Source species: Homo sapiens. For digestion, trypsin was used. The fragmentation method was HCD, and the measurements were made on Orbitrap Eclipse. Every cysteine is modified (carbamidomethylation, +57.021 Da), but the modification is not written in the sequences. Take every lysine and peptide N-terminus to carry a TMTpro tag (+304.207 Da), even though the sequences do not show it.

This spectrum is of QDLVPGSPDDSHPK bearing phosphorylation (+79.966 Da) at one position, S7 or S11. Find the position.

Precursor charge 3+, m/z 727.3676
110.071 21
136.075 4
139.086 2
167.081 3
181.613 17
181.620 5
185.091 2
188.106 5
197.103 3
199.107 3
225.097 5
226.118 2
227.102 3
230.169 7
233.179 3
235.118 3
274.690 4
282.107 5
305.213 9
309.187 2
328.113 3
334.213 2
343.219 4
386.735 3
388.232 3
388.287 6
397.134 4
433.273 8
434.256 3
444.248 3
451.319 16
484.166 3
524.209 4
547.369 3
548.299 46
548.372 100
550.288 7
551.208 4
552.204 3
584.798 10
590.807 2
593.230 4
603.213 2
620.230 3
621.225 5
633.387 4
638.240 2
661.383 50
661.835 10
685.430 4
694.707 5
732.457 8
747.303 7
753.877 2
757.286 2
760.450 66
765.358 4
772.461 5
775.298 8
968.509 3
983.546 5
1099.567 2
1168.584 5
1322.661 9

The position is S7, as in QDLVPGS[Phospho]PDDSHPK. Judged by y5^2 at 444.248, y7^2 at 550.288 and y4 at 772.461, the fit is to S7 and not to S11.

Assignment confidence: near certain
Identified fragments:
548.372  y2
760.450  b4
661.383  b3
548.299  b2
110.071  immonium H
451.319  y1
661.835  y10-H3PO4^2
584.798  y8-H3PO4^2
305.213  intact tag
1322.661  y10-H3PO4
732.457  a4
433.273  b1
550.288  y7^2
225.097  internal SH
983.546  b7-H3PO4
1168.584  y8-H3PO4
694.707  precursor-H3PO4^3
772.461  y4
274.690  y2^2
343.219  y3^2
685.430  y3
633.387  a3
552.204  internal PDDSH
328.113  internal PDD
444.248  y5^2
386.735  y4^2
197.103  internal SH-CO
235.118  internal HP
1099.567  y7